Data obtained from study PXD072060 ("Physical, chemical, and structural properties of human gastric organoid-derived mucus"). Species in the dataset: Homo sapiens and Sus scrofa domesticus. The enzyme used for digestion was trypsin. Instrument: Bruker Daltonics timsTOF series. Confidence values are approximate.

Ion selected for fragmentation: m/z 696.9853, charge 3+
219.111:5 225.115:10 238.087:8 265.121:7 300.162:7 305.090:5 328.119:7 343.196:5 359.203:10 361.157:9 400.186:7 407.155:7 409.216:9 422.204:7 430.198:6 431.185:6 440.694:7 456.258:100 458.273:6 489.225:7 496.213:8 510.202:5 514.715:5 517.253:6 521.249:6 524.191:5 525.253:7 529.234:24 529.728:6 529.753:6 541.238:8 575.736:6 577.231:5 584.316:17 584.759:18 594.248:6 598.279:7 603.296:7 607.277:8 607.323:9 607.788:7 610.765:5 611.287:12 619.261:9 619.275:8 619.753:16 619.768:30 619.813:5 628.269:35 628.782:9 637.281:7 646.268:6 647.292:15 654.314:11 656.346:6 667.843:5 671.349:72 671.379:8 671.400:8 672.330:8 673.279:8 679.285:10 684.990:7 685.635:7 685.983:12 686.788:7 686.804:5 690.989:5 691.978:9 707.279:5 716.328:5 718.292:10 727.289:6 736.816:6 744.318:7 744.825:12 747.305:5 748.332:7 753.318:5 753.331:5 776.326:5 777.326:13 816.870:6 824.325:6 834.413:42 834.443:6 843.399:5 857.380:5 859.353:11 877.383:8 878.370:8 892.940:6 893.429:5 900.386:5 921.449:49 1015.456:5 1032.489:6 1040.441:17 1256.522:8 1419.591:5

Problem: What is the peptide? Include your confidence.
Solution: SGC[+57.0215]VKDETYQSYSQPSPR
ID confidence: very high, 99%
Also possible: nothing close

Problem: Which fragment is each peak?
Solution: 359.203 [y3], 456.258 [y4], 584.316 [y5], 671.349 [y6], 834.413 [y7], 921.449 [y8], 525.253 [y9^2+], 843.399 [y14^2+], 892.940 [y15^2+], 305.090 [b3], 647.292 [b6], 776.326 [b7], 877.383 [b8], 1040.441 [b9], 584.759 [b10^2+], 628.269 [b11^2+], 753.318 [b13^2+], 654.314 [y6-NH3], 1032.489 [y9-NH3], 598.279 [y10-NH3^2+], 859.353 [b8-H2O], 575.736 [b10-H2O^2+], 619.261 [b11-H2O^2+], 619.753 [b11-NH3^2+], 744.318 [b13-H2O^2+], 900.386 [b16-H2O^2+], 748.332 [a7], 690.989 [parent-H2O^3+], 265.121 [internal TY], 343.196 [internal VKD], 400.186 [internal SQPS], 744.825 [b13-H2O^2+ isotope]

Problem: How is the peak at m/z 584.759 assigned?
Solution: The peak at m/z 584.759 belongs to b10^2+, i.e. the first 10 residues (SGCVKDETYQ), charge 2+.

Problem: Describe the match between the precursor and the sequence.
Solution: Computed m/z 696.9812, giving +5.9 ppm error.

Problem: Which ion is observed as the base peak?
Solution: At m/z 456.258 the ion is y4, which denotes the last 4 residues (PSPR), charge 1+.

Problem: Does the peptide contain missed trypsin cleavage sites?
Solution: Yes, 1; the enzyme did not cut after K5.